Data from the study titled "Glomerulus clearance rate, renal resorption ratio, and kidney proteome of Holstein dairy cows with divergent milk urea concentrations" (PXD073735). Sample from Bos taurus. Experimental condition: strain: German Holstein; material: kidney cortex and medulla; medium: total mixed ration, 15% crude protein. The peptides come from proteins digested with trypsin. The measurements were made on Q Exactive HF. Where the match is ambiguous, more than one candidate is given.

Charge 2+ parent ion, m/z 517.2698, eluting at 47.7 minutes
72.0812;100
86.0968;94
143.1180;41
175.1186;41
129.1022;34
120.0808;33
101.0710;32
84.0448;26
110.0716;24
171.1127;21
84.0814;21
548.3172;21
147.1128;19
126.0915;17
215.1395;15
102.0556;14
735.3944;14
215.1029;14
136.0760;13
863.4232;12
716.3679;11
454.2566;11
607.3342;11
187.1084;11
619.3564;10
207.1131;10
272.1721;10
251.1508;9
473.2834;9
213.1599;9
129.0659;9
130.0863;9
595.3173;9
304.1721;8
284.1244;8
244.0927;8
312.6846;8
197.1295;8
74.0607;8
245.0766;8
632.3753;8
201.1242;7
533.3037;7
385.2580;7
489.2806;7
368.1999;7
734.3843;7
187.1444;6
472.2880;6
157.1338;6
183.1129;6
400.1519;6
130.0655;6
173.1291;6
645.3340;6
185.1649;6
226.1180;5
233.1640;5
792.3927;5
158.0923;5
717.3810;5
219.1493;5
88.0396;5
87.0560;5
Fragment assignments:
ion	m/z
y1 +R	175.1186
y3 +PL	385.2580
y4 +S	472.2880
y5 +F	619.3564
y6 +D	734.3843
y7 +E	863.4232
b2 +AV	171.1127
y1-NH3	158.0923
y6-H2O	716.3679
a2	143.1180
internal-ED	245.0766
imm. V	72.0812
imm. E-H2O	84.0448
imm. L/I	86.0968
imm. D	88.0396
imm. E	102.0556
imm. F	120.0808
Interpretation: AVEDFSPLR (confidence 99%)
Modifications: none | Molecular formula: C46H72N12O15 | Monoisotopic mass: 1032.5240 Da | Explained intensity: 47% | Cleavages seen: 6 of 8 | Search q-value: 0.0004 | Protein match: Baculoviral IAP repeat containing 2 (BIRC2, A0A3Q1N402) | Taxon: Bos taurus | Observed mass: 1032.525 Da | Stretches of unproven order: A1-V2, P7-L8